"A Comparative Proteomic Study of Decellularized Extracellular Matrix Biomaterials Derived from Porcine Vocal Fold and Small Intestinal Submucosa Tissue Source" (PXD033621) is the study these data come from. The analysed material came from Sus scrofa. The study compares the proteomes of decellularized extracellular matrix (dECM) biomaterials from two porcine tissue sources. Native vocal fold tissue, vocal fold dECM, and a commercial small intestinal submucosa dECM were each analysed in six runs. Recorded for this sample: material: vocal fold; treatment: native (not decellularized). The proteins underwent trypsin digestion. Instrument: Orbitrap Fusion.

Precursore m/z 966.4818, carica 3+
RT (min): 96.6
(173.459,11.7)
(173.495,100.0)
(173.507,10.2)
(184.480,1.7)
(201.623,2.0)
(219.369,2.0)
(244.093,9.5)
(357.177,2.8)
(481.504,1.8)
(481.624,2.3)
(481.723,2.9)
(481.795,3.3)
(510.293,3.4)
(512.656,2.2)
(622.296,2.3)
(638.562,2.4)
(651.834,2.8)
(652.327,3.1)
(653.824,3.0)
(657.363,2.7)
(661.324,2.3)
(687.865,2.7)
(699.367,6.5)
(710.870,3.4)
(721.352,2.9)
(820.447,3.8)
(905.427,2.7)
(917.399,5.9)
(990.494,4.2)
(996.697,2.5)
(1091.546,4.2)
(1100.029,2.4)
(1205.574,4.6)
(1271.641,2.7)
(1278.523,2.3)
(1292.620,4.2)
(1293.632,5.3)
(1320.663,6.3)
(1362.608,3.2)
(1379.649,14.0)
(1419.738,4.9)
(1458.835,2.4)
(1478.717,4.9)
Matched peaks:
510.29: y4
657.36: y5
990.49: y8
1091.55: y9
1205.57: y10
1292.62: y11
1379.65: y12
1478.72: y13
1100.03: y20(2+)
244.09: b2
357.18: b3
699.37: b6
1320.66: b12
1419.74: b13
1362.61: y12-NH3
651.83: b12-H2O(2+)
622.30: PTHNTA internal
1293.63: y11 13C
Best candidate: DQITQLPTHNTAVVSSNTDFAFSLYK (confidence 90%)
PTMs: none | Molecular formula: C129H197N33O43 | Calculated mass: 2896.4243 Da | Precursor error: -0.3 ppm | Intensity explained: 33% | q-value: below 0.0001 | Measured neutral mass: 2896.424 Da | Residues the ladder does not order: D1-Q2, T4-L6, P7-A12, D19-A21, S23-K26